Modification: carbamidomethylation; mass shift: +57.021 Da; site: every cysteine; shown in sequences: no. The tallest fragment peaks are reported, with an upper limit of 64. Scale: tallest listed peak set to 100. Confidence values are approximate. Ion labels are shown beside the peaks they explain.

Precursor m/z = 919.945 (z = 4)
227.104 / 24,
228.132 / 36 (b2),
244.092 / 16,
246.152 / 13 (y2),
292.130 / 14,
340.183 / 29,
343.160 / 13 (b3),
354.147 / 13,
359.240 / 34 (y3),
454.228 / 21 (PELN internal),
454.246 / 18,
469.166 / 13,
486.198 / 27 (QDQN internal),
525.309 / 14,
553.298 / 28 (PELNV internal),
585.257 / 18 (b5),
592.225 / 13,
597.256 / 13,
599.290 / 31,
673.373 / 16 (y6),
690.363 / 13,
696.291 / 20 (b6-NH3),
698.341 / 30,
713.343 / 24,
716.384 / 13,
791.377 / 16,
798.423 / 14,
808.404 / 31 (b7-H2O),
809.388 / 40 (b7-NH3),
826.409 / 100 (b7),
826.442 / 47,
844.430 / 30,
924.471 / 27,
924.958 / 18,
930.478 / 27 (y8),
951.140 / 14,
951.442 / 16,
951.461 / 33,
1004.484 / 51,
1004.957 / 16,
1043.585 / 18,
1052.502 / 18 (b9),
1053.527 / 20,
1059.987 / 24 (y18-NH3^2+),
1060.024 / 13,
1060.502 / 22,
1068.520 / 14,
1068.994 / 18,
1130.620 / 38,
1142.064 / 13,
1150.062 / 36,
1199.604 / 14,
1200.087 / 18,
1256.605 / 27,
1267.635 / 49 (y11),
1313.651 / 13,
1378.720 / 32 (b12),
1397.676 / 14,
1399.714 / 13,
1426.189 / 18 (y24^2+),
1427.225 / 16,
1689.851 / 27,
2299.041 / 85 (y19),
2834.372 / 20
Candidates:
1. VQDQNQIPELNVYQCGTYQMHSLQEAQDIAR | 90%
Modified residues: only the fixed ones | Intensity explained: 41% | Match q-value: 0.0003 | Species: Escherichia coli

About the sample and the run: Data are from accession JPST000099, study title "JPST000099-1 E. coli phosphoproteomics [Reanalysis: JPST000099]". Species of origin: Escherichia coli. Sample details: extract: phosphopeptide enrichment. Proteins were digested with trypsin. Instrument for these spectra: TripleTOF 5600.